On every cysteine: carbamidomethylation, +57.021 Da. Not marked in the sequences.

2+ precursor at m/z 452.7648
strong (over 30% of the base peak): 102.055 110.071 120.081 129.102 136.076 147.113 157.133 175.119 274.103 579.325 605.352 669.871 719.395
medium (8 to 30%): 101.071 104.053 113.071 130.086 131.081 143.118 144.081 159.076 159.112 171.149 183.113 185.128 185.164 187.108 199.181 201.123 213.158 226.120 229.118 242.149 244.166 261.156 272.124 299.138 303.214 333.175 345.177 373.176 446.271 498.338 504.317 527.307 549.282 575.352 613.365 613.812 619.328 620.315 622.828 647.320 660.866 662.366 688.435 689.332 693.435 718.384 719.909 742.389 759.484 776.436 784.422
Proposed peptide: KYDLPIR
Match confidence: 0.90
Modified residues: none
Bond coverage: 4 of 6
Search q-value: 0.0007
Fragment ions:
| m/z | ion |
|---|---|
| 175.119 | y1 |
| 498.338 | y4 |
| 613.365 | y5 |
| 776.436 | y6 |
| 136.076 | immonium Y |

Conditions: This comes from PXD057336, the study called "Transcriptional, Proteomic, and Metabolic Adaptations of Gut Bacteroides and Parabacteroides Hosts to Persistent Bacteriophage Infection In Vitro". Digestion: trypsin. MS instrument: Orbitrap Exploris 480 | fragmentation: HCD.